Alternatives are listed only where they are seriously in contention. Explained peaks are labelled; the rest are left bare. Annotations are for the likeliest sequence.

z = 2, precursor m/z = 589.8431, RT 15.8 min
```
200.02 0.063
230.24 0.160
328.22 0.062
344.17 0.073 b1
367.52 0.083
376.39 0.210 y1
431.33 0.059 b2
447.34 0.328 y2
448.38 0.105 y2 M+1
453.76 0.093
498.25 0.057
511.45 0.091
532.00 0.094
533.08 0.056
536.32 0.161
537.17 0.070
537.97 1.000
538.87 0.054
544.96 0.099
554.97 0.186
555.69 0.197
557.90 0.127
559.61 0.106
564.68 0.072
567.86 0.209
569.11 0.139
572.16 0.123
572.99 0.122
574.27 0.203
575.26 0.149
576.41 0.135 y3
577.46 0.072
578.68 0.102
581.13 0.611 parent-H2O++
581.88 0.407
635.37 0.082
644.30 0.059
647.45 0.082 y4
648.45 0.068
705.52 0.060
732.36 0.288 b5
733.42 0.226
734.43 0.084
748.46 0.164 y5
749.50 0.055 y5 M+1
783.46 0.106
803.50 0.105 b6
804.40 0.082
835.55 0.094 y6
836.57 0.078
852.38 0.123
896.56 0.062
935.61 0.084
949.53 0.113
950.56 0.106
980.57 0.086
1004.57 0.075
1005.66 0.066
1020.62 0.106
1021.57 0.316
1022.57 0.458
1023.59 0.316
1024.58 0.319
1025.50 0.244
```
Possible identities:
- (+229.16)-NSTAEAK(+229.16) (confidence 98%)
Modifications: a TMT 6/10/11-plex tag on the N-terminus and a TMT 6/10/11-plex tag on K7 | Monoisotopic mass: 1177.6708 Da | Error: +0.7 ppm | Intensity explained: 23% | Bonds covered: 6 of 6 | Protein: [F-actin]-monooxygenase MICAL2 (MICAL2, O94851) | Taxon: Homo sapiens | Observed mass: 1177.672 Da

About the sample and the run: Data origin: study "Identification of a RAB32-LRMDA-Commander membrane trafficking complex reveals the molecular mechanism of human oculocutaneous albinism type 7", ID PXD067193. The sample was obtained from Homo sapiens. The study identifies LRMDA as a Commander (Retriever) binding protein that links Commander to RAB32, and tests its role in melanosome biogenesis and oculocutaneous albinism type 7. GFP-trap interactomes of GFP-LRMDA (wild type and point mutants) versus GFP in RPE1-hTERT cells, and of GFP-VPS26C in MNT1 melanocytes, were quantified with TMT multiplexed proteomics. Experimental condition: material: GFP-trap pulldown from cultured cells; treatment: GFP-trap pull-down; method: TMT 10plex, high-pH fractionated, SPS-MS3, Proteome Discoverer result file. For digestion, trypsin was used. MS2 fragmentation method: CID. Expect fragment mass errors of up to 0.5 m/z.